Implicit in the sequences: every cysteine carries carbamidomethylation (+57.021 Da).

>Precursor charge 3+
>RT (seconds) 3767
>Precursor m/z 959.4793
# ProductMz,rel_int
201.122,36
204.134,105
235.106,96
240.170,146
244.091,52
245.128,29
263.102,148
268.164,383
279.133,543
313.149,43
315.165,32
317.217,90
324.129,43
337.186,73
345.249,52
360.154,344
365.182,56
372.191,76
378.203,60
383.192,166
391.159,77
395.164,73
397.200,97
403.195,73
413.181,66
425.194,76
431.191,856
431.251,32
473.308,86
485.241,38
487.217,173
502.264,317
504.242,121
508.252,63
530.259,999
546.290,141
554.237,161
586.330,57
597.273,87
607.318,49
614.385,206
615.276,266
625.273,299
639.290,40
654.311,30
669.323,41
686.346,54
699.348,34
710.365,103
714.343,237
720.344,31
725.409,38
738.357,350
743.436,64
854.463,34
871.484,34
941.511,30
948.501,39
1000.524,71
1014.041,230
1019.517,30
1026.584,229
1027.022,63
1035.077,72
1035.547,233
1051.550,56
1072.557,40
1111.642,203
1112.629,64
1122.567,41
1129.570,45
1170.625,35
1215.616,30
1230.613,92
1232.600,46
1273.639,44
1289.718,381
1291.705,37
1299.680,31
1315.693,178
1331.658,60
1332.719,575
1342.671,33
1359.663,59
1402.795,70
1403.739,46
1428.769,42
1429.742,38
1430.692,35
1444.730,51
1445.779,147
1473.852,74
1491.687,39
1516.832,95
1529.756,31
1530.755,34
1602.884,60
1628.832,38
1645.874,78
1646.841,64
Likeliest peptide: LKPN[+0.9840]TPFAATSSMGLETEEQEPSIIGK
Probability correct: 75%
Annotation: 614.385 y6, 204.134 y2, 1230.613 y11, 317.217 y3, 1000.524 y9, 743.436 y7, 1359.663 y12, 1129.570 b11, 725.409 y7-H2O, 871.484 y8, 1530.755 y14 M+1, 854.463 y8-NH3, 1529.756 y14, 941.511 b9

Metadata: Source organism: Homo sapiens. Recorded for this sample: material: saliva. The proteins underwent trypsin digestion. Recorded with HCD fragmentation (instrument: Q Exactive).